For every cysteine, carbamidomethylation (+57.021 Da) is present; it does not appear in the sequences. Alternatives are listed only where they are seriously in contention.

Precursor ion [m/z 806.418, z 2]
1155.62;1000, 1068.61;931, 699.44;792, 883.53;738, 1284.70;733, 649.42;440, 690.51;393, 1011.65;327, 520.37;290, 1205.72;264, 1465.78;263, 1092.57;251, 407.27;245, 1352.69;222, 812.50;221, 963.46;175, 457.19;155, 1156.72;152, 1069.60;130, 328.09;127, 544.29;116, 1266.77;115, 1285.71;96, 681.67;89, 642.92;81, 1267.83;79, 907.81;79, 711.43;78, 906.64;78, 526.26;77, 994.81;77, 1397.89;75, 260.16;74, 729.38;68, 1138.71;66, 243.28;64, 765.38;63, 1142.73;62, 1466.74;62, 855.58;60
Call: DVIESGQAYELFLK
Probability correct: 99%
Calculated mass: 1610.8192 Da | Matched intensity: 93% | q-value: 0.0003 | Protein match: Pyrimidine-nucleoside phosphorylase (deoA, Q601A4) | Species: Mesomycoplasma hyopneumoniae | Observed mass: 1610.821 Da
Identified fragments: 1155.62 = y10; 1068.61 = y9; 699.44 = y12²⁺; 883.53 = y7; 1284.70 = y11; 649.42 = y5; 690.51 = y12-H2O²⁺; 1011.65 = y8; 520.37 = y4; 1205.72 = b11; 1465.78 = b13; 1092.57 = b10; 407.27 = y3; 1352.69 = b12; 812.50 = y6; 963.46 = b9; 457.19 = b4; 1156.72 = y10 iso1; 1069.60 = y9 iso1; 328.09 = b3; 544.29 = b5; 1285.71 = y11 iso1; 642.92 = y11²⁺; 711.43 = b7-H2O; 526.26 = b5-H2O; 1397.89 = y12; 260.16 = y2; 729.38 = b7; 1138.71 = y10-NH3; 243.28 = y2-NH3; 1466.74 = b13 iso1

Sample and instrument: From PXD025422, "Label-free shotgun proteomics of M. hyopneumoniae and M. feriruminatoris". Species in the dataset: Mesomycoplasma hyopneumoniae 232 and Mycoplasma feriruminatoris. Proteins were digested with trypsin. Setup: LTQ Orbitrap Velos, CID. Fragment tolerance: 0.5 m/z.